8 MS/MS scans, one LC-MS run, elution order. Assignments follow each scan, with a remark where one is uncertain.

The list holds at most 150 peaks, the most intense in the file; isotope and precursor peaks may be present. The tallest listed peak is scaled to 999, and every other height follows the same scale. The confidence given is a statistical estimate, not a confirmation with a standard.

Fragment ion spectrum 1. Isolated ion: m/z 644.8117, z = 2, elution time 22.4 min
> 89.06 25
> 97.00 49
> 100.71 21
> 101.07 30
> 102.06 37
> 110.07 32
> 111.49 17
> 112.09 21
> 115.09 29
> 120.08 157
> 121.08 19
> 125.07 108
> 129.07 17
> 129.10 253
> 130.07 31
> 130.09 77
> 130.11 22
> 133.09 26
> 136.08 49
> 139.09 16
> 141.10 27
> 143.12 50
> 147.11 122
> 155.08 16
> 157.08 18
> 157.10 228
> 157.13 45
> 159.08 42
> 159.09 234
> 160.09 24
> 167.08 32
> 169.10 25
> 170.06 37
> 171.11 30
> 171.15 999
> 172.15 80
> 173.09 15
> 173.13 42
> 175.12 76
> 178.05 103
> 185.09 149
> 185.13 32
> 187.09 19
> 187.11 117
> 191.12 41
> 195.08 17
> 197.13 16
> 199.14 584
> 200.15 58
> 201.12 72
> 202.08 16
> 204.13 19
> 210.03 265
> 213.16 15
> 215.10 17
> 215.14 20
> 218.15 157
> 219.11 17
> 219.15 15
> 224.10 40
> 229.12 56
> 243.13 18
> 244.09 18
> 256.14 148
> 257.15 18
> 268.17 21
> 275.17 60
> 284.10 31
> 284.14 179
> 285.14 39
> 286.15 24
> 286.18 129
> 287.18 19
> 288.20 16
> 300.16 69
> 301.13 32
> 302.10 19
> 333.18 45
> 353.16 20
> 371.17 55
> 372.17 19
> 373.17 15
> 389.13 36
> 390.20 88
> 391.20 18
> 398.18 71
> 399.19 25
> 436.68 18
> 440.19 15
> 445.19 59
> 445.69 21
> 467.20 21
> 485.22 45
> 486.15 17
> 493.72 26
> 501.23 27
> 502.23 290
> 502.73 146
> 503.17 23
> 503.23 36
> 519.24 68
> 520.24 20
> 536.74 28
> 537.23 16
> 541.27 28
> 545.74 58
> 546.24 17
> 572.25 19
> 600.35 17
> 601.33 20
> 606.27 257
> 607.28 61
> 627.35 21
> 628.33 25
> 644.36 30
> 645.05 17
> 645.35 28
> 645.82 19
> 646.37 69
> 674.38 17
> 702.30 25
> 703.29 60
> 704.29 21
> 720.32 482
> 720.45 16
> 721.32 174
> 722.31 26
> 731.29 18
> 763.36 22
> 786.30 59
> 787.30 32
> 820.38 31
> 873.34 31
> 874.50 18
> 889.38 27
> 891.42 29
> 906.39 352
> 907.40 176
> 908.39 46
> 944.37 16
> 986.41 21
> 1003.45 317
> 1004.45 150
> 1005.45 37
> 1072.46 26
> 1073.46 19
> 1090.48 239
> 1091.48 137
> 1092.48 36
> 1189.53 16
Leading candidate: VVSPWNSED[Carbamidomethyl]AK
Confidence: 45%
Lower-ranked matches: VVSPWNSE[Carbamidomethyl]DAK (30%)
The site of the modification is ambiguous.
Peak annotations, assuming the first: E immonium at 102.06; y1-18 at 129.10; y1-17 at 130.09; y1-18 iso1 at 130.11; y1 at 147.11; SP-28 internal at 157.10; W immonium at 159.09; W immonium iso1 at 160.09; SP-18 internal at 167.08; VS-18 internal at 169.10; a2 at 171.15; a2 iso1 at 172.15; SP internal at 185.09; VS internal at 187.11; b2 at 199.14; b2 iso1 at 200.15; y2-17 at 201.12; NS internal at 202.08; y2 at 218.15; y2 iso1 at 219.15; D[Carbamidomethyl]A internal at 244.09; PW-28 internal at 256.14; PW-28 internal iso1 at 257.15; b3-18 at 268.17; PW internal at 284.14; PW internal iso1 at 285.14; b3 at 286.18; b3 iso1 at 287.18; WN internal at 301.13; ED[Carbamidomethyl] internal at 302.10; SPW-18 internal at 353.16; SPW internal at 371.17; SPW internal iso1 at 372.17; SED[Carbamidomethyl] internal at 389.13; y3 at 390.20; y3 iso1 at 391.20; PWN internal at 398.18; PWN internal iso1 at 399.19; y7-17^2 at 445.19; y7-17^2 iso1 at 445.69; SPWN internal at 485.22; y8-17^2 at 493.72; y4-18 at 501.23; y8^2 at 502.23; y8^2 iso1 at 502.73; NSED[Carbamidomethyl] internal at 503.17; y8^2 iso2 at 503.23; y4 at 519.24; y4 iso1 at 520.24; y9-18^2 at 536.74; y9-17^2 at 537.23; y9^2 at 545.74; y5 at 606.27; y5 iso1 at 607.28; y6-18 at 702.30; y6-17 at 703.29; y6-17 iso1 at 704.29; y6 at 720.32; y6 iso1 at 721.32; y7 at 906.39; y7 iso1 at 907.40; y8-17 at 986.41; y8 at 1003.45; y8 iso1 at 1004.45; y8 iso2 at 1005.45; y9 at 1090.48; y9 iso1 at 1091.48; y9 iso2 at 1092.48

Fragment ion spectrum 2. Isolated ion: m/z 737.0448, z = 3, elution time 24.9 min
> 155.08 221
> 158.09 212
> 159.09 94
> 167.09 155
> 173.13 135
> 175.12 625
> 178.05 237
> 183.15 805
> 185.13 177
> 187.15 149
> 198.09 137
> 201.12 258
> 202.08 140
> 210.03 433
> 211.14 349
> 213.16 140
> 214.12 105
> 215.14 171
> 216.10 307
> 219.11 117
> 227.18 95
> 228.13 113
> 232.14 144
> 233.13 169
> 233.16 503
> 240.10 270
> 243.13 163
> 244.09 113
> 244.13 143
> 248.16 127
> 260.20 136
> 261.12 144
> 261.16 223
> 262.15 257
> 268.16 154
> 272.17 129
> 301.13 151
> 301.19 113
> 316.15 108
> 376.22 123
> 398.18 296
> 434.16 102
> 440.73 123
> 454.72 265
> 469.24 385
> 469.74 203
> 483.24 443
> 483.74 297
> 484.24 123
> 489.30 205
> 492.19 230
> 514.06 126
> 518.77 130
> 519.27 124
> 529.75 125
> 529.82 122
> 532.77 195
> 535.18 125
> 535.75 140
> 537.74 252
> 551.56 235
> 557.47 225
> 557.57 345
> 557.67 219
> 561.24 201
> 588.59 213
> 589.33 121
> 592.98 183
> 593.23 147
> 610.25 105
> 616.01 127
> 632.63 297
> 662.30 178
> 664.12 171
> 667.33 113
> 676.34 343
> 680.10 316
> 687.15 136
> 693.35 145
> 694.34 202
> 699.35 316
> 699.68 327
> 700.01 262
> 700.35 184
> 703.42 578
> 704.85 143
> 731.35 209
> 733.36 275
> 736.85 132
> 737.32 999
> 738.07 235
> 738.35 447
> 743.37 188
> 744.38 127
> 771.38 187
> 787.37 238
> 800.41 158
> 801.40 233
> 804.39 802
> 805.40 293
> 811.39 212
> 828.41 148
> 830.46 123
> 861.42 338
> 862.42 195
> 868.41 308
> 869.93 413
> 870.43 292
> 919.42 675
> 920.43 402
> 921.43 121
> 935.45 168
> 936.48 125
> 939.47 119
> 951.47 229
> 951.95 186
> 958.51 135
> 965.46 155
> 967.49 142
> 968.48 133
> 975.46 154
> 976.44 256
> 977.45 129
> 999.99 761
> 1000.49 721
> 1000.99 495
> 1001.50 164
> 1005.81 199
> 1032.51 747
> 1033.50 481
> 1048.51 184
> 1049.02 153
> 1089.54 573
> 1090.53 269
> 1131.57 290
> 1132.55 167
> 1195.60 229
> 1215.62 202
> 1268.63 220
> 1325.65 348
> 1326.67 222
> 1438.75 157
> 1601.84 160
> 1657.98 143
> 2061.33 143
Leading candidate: IPPYHYIH[Carbamidomethyl]VLDQNSNVSR
Confidence: 70%
Peak annotations: y1-17 at 158.09; y1 at 175.12; a2 at 183.15; b2 at 211.14; y2 at 262.15; PYH internal at 398.18; PYHY internal at 561.24; y6 at 676.34; y17^3 at 699.35; y17^3 iso1 at 699.68; y17^3 iso2 at 700.01; y17^3 iso3 at 700.35; b6 at 771.38; y7-17 at 787.37; y13^2 at 801.40; y7 at 804.39; y7 iso1 at 805.40; y14-17^2 at 861.42; PYHYIH[Carbamidomethyl] internal at 868.41; y14^2 at 869.93; y14^2 iso1 at 870.43; y8 at 919.42; y8 iso1 at 920.43; y8 iso2 at 921.43; y15^2 at 951.47; y16^2 at 999.99; y16^2 iso1 at 1000.49; y16^2 iso2 at 1000.99; y16^2 iso3 at 1001.50; y9 at 1032.51; y17^2 at 1048.51; y17^2 iso1 at 1049.02; y10 at 1131.57; y11 at 1325.65; y12 at 1438.75

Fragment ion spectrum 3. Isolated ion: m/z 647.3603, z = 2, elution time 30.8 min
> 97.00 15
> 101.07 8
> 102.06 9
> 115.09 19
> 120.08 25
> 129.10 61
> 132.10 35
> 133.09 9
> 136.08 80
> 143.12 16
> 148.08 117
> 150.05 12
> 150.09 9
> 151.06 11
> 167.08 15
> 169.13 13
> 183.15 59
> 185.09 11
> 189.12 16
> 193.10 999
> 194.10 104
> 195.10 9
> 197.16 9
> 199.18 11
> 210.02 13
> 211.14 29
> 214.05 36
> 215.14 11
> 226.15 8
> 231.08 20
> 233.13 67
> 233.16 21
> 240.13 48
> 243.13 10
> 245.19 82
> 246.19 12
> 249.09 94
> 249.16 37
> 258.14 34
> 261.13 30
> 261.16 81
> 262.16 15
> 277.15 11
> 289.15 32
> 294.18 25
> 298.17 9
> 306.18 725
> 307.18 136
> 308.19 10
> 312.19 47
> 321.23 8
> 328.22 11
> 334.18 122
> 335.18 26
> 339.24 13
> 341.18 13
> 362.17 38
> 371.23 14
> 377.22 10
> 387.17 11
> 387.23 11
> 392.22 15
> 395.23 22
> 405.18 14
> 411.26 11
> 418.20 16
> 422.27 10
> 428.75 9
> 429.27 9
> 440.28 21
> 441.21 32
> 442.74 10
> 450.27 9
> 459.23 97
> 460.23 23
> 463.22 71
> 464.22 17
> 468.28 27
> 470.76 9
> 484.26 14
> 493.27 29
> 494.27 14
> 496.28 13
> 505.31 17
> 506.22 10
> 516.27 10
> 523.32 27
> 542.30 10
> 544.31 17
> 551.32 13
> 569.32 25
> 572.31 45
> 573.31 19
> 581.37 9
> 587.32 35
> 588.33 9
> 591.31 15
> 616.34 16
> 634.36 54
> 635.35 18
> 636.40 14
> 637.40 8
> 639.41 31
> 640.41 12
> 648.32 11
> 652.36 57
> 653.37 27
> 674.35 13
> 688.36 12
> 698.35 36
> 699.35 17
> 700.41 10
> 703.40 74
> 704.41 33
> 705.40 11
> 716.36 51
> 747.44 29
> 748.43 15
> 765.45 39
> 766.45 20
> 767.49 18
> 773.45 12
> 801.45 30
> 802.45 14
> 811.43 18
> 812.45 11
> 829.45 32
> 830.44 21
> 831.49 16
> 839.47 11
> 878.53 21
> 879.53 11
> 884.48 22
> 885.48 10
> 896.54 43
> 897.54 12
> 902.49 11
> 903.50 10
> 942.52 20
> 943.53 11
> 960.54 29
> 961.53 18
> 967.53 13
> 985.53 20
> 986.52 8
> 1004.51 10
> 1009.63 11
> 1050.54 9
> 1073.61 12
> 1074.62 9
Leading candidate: [Carbamidomethyl]-YLEKPITM[Oxidation]LL
Confidence: 90%
Bonds covered: 9 of 9
Source protein: Dihydrolipoyllysine-residue acetyltransferase component of pyruvate dehydrogenase complex, mitochondrial (Dlat, Q8BMF4)
Peak annotations: E immonium at 102.06; y1 at 132.10; Y immonium at 136.08; PI-28 internal at 183.15; a1 at 193.10; a1 iso1 at 194.10; a1 iso2 at 195.10; PI internal at 211.14; IT internal at 215.14; KP internal at 226.15; TM[Oxidation]-18 internal at 231.08; M[Oxidation]L-28 internal at 233.13; EK-18 internal at 240.13; LE internal at 243.13; y2 at 245.19; y2 iso1 at 246.19; TM[Oxidation] internal at 249.09; EK internal at 258.14; M[Oxidation]L internal at 261.13; PIT-18 internal at 294.18; a2 at 306.18; a2 iso1 at 307.18; a2 iso2 at 308.19; PIT internal at 312.19; y3-64 at 328.22; b2 at 334.18; b2 iso1 at 335.18; KPI internal at 339.24; ITM[Oxidation] internal at 362.17; LEK internal at 371.23; y3 at 392.22; y4-64 at 429.27; KPIT internal at 440.28; b7-18^2 at 442.74; PITM[Oxidation] internal at 459.23; PITM[Oxidation] internal iso1 at 460.23; b3 at 463.22; b3 iso1 at 464.22; LEKP internal at 468.28; y4 at 493.27; b8-18^2 at 516.27; PITM[Oxidation]L internal at 572.31; PITM[Oxidation]L internal iso1 at 573.31; b4 at 591.31; y6-64 at 639.41; y6-64 iso1 at 640.41; b5 at 688.36; y6 at 703.40; y6 iso1 at 704.41; b6 at 801.45; b6 iso1 at 802.45; y7 at 831.49; b7-18 at 884.48; b7-18 iso1 at 885.48; y8-64 at 896.54; y8-64 iso1 at 897.54; b7 at 902.49; y8-18 at 942.52; y8 at 960.54; y8 iso1 at 961.53; b8-64 at 985.53; y9-64 at 1009.63; y9 at 1073.61; y9 iso1 at 1074.62

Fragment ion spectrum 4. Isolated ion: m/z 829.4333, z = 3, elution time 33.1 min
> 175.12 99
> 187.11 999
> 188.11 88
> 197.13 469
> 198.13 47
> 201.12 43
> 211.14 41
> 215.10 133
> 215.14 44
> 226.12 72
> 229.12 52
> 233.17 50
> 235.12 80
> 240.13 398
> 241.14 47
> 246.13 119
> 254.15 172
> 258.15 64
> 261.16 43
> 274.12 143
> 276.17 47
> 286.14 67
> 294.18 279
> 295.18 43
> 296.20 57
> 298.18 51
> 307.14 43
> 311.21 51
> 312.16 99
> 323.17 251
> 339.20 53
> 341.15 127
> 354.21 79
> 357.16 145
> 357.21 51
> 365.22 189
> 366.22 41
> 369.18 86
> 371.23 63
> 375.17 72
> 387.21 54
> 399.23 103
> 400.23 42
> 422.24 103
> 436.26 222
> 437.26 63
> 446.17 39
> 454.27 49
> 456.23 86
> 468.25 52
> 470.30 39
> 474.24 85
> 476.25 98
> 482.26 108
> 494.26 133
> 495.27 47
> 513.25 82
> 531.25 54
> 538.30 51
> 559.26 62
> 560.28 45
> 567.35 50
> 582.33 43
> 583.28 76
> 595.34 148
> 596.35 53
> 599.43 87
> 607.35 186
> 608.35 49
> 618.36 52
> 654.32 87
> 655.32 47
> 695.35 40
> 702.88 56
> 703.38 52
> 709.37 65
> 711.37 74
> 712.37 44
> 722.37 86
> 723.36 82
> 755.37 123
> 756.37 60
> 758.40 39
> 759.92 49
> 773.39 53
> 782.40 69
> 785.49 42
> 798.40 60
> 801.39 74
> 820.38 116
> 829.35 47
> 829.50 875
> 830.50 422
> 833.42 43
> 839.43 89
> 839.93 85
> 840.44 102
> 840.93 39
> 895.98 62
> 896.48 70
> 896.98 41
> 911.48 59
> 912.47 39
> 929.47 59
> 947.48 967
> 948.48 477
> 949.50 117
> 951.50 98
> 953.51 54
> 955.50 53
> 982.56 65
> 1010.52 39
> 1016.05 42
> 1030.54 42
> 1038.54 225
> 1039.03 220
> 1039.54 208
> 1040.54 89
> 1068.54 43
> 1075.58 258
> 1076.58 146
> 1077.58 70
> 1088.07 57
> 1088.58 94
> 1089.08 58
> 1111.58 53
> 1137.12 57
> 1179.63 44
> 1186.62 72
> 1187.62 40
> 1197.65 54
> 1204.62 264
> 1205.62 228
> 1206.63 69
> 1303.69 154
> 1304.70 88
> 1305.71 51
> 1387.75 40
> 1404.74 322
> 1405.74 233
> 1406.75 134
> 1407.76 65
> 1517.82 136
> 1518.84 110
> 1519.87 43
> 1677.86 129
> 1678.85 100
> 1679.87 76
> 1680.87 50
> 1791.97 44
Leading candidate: DVPVGS[Formyl]IIC[Carbamidomethyl]ITVEKPQDIEAFK
Confidence: 90%
Bonds covered: 18 of 21
Source protein: Dihydrolipoyllysine-residue acetyltransferase component of pyruvate dehydrogenase complex, mitochondrial (Dlat, Q8BMF4)
Peak annotations: a2 at 187.11; a2 iso1 at 188.11; VP internal at 197.13; VP internal iso1 at 198.13; TV internal at 201.12; b2 at 215.10; IT internal at 215.14; PQ internal at 226.12; S[Formyl]I internal at 229.12; EK-18 internal at 240.13; EK-18 internal iso1 at 241.14; IC[Carbamidomethyl]-28 internal at 246.13; PVG internal at 254.15; EK internal at 258.15; IC[Carbamidomethyl] internal at 274.12; y2-18 at 276.17; GS[Formyl]I internal at 286.14; y2 at 294.18; y2 iso1 at 295.18; VPV internal at 296.20; b3 at 312.16; VEK-18 internal at 339.20; PQD internal at 341.15; KPQ internal at 354.21; C[Carbamidomethyl]IT-18 internal at 357.16; VEK internal at 357.21; y3 at 365.22; y3 iso1 at 366.22; PVGS[Formyl] internal at 369.18; C[Carbamidomethyl]IT internal at 375.17; IIC[Carbamidomethyl] internal at 387.21; GS[Formyl]II internal at 399.23; GS[Formyl]II internal iso1 at 400.23; b5 at 468.25; y8^2 at 474.24; y4-18 at 476.25; PVGS[Formyl]I internal at 482.26; y4 at 494.26; y4 iso1 at 495.27; y9^2 at 538.30; b6 at 583.28; PVGS[Formyl]II internal at 595.34; y5 at 607.35; y5 iso1 at 608.35; y12^2 at 702.88; y12^2 iso1 at 703.38; y6 at 722.37; y14^2 at 839.43; y14^2 iso1 at 839.93; y14^2 iso2 at 840.44; y15^2 at 895.98; y15^2 iso1 at 896.48; y15^2 iso2 at 896.98; y8-18 at 929.47; y8 at 947.48; y8 iso1 at 948.48; y18^2 at 1038.54; y18^2 iso1 at 1039.03; y18^2 iso2 at 1039.54; y9 at 1075.58; y9 iso1 at 1076.58; y9 iso2 at 1077.58; y19^2 at 1088.07; y19^2 iso1 at 1088.58; y19^2 iso2 at 1089.08; y10-18 at 1186.62; y10-18 iso1 at 1187.62; y10 at 1204.62; y10 iso1 at 1205.62; y10 iso2 at 1206.63; y11 at 1303.69; y11 iso1 at 1304.70; y11 iso2 at 1305.71; y12 at 1404.74; y12 iso1 at 1405.74; y12 iso2 at 1406.75; y13 at 1517.82; y14 at 1677.86; y14 iso1 at 1678.85

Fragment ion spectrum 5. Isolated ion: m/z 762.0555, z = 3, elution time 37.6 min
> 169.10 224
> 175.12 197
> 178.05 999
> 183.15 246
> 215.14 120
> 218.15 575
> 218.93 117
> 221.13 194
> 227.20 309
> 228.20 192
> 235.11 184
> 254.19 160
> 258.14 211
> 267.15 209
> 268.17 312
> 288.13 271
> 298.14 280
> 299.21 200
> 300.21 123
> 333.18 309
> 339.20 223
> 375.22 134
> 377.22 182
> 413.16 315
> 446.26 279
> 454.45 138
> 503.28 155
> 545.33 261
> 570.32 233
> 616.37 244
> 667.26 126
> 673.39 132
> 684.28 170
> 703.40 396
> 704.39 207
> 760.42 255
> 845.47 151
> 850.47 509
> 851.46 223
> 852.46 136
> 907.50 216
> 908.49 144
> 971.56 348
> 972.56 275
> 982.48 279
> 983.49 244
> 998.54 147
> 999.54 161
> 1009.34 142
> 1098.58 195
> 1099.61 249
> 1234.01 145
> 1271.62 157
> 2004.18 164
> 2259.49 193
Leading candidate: [Carbamidomethyl]-IKVGDPAEDFGTFFSAVIDAK
Confidence: 40%
Lower-ranked matches: IK[Carbamidomethyl]VGDPAEDFGTFFSAVIDAK (25%)
The site of the modification is ambiguous.
Peak annotations, assuming the first: y2 at 218.15; SAV internal at 258.14; PAE internal at 298.14; b2 at 299.21; y3 at 333.18; DPAE internal at 413.16; y4 at 446.26; y5 at 545.33; b5 at 570.32; y6 at 616.37; y7 at 703.40; y7 iso1 at 704.39; y8 at 850.47; y8 iso1 at 851.46; b9 at 982.48; b9 iso1 at 983.49; y10 at 1098.58

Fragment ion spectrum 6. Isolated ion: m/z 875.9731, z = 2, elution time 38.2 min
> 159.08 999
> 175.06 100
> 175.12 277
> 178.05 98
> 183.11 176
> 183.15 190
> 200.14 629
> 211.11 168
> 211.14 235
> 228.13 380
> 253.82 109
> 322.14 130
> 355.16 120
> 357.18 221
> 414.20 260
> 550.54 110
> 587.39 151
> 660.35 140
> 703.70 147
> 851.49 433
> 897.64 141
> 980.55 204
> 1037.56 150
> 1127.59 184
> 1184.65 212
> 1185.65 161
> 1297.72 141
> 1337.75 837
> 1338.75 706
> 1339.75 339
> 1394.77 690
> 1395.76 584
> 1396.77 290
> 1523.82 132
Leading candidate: NLEPLFE[Carbamidomethyl]TYLSVLR
Confidence: 50%
Lower-ranked matches: NLE[Carbamidomethyl]PLFETYLSVLR (15%)
The site of the modification is ambiguous.
Peak annotations, assuming the first: y1 at 175.12; PL-28 internal at 183.15; a2 at 200.14; b2-17 at 211.11; PL internal at 211.14; b2 at 228.13; b3 at 357.18; y5 at 587.39; y7 at 851.49; y8 at 1037.56; y10 at 1297.72; y11 at 1394.77; y11 iso1 at 1395.76; y11 iso2 at 1396.77

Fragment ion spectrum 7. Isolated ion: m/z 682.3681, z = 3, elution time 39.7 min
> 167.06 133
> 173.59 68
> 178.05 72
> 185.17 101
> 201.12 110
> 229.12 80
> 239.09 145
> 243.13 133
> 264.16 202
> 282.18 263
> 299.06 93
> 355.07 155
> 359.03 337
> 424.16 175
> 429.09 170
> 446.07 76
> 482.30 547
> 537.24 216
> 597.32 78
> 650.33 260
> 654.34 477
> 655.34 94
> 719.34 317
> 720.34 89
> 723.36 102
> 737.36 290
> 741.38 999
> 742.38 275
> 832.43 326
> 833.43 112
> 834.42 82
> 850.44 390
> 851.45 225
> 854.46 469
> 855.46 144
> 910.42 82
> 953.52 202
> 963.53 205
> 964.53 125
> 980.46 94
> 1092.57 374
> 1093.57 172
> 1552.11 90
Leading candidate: DGHNLISLLEVLSGDSLPR[Label:13C(6)15N(4)]
Confidence: 99%
Bonds covered: 13 of 18
Source protein: Plectin (Plec, Q9QXS1)
Peak annotations: IS internal at 201.12; EV internal at 229.12; LE internal at 243.13; y2 at 282.18; b4 at 424.16; y4 at 482.30; b5 at 537.24; y5 at 597.32; b6 at 650.33; y6 at 654.34; y6 iso1 at 655.34; b7-18 at 719.34; b7-18 iso1 at 720.34; y7-18 at 723.36; b7 at 737.36; y7 at 741.38; y7 iso1 at 742.38; b8-18 at 832.43; b8-18 iso1 at 833.43; b8 at 850.44; b8 iso1 at 851.45; y8 at 854.46; y8 iso1 at 855.46; y9 at 953.52; b9 at 963.53; b9 iso1 at 964.53; b10 at 1092.57; b10 iso1 at 1093.57

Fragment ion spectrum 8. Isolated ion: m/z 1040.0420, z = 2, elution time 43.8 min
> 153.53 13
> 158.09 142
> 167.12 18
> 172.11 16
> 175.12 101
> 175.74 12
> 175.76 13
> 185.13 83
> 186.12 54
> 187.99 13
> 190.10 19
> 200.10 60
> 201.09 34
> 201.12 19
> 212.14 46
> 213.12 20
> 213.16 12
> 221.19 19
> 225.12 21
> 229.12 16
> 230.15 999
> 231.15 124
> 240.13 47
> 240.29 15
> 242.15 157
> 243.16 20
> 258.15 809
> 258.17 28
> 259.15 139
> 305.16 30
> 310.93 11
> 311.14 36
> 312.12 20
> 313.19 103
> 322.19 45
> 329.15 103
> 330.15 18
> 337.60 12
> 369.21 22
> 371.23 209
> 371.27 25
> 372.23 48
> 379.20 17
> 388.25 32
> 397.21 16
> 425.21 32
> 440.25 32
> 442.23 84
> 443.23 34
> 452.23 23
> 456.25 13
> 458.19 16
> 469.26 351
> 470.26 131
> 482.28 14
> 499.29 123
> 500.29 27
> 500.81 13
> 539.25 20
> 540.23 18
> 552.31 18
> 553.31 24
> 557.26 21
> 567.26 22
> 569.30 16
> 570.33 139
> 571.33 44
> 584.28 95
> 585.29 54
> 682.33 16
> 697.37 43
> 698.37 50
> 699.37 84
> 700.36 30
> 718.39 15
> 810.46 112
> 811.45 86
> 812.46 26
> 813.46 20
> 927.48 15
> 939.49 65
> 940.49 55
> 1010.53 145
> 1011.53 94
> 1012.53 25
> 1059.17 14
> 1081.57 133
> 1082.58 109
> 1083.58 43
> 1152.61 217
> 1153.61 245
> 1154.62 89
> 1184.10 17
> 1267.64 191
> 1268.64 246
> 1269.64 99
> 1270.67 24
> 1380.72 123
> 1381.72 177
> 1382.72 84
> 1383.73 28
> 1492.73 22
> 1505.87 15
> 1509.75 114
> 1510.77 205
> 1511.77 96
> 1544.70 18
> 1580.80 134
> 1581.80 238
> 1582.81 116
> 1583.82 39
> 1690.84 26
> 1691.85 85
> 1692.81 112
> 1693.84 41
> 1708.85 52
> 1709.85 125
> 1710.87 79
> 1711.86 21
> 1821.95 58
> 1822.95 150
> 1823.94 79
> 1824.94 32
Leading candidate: [Carbamidomethyl]-TVIQAEIDAAAELIDFFR
Confidence: 70%
Peak annotations: y1-17 at 158.09; QA-28 internal at 172.11; y1 at 175.12; QA internal at 200.10; AE internal at 201.09; ID-28 internal at 201.12; VI internal at 213.16; ID internal at 229.12; a2 at 230.15; a2 iso1 at 231.15; b2-18 at 240.13; IQ internal at 242.15; IQ internal iso1 at 243.16; b2 at 258.15; b2 iso1 at 259.15; y2-17 at 305.16; QAE-18 internal at 311.14; IQA internal at 313.19; y2 at 322.19; QAE internal at 329.15; QAE internal iso1 at 330.15; b3 at 371.23; b3 iso1 at 372.23; IQAE internal at 442.23; IQAE internal iso1 at 443.23; y3-17 at 452.23; y3 at 469.26; y3 iso1 at 470.26; b4 at 499.29; b4 iso1 at 500.29; b5-18 at 552.31; b5-17 at 553.31; y4-17 at 567.26; b5 at 570.33; b5 iso1 at 571.33; y4 at 584.28; y4 iso1 at 585.29; y5 at 697.37; b6 at 699.37; y6 at 810.46; y6 iso1 at 811.45; y6 iso2 at 812.46; b8 at 927.48; y7 at 939.49; y7 iso1 at 940.49; y8 at 1010.53; y8 iso1 at 1011.53; y8 iso2 at 1012.53; y9 at 1081.57; y9 iso1 at 1082.58; y9 iso2 at 1083.58; y10 at 1152.61; y10 iso1 at 1153.61; y10 iso2 at 1154.62; y11 at 1267.64; y11 iso1 at 1268.64; y11 iso2 at 1269.64; y12 at 1380.72; y12 iso1 at 1381.72; y12 iso2 at 1382.72; y12 iso3 at 1383.73; y13-17 at 1492.73; y13 at 1509.75; y13 iso1 at 1510.77; y13 iso2 at 1511.77; y14 at 1580.80; y14 iso1 at 1581.80; y14 iso2 at 1582.81; y14 iso3 at 1583.82; y15-18 at 1690.84; y15-17 at 1691.85; y15 at 1708.85; y16 at 1821.95

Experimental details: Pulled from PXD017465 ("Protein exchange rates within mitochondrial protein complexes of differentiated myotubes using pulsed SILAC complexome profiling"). organism=Mus musculus. Differentiated mouse C2C12 myotubes were pulse-labelled with heavy SILAC amino acids for 6 or 7 hours. Mitochondrial complexes were separated by blue native PAGE and the gel was cut into 48 slices, to measure protein exchange rates within mitochondrial complexes. Mitochondria isolated, digitonin-solubilised, blue native PAGE, 48 gel slices, in-gel trypsin digestion, LC-MS/MS on Q Exactive, MaxQuant iBAQ. Sample conditions: strain: C2C12; material: differentiated myotubes, mitochondrial fraction; treatment: pulsed SILAC heavy arginine and lysine; time: 6 hours labelling. Proteolysis was carried out with trypsin. Mass spectrometer: Q Exactive. Fragmentation method: HCD.